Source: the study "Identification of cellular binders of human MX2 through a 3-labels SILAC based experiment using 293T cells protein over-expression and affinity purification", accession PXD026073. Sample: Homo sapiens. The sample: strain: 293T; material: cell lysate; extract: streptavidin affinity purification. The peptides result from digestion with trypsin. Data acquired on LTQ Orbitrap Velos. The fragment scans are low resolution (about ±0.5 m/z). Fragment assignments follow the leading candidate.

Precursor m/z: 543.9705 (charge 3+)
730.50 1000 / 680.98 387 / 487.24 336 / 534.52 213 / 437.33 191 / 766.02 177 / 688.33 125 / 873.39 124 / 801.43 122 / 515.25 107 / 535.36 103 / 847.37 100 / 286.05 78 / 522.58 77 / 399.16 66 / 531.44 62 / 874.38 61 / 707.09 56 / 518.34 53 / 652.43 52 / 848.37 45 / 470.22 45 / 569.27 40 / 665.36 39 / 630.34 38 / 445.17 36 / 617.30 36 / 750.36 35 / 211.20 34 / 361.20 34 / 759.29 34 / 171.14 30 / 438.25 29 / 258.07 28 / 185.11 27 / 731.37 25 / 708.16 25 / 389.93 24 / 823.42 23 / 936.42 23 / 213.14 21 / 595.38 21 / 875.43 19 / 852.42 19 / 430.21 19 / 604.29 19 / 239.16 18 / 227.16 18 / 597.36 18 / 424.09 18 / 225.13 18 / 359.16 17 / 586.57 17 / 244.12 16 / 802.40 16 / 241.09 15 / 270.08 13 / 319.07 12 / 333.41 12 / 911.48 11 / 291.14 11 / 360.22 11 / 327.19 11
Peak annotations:
* 445.17 = y3 +K[+57.0215]IK
* 665.36 = y5 +GY
* 389.93 = y6(2+) +I
* 531.44 = y9(2+) +PAD
* 595.38 = y10(2+) +Q
* 652.43 = y11(2+) +N
* 680.98 = y12(2+) +G
* 730.50 = y13(2+) +V
* 487.24 = y13(3+)
* 766.02 = y14(2+) +A
* 171.14 = b2 +VA
* 569.27 = b6
Best candidate: VAVGNQPADIGYK[+57.0215]IK (fair); else VAVGNQPADIGYKIK[+57.0215] (speculative)
The peaks do not settle the modification site.
Neutral mass: 1628.890 Da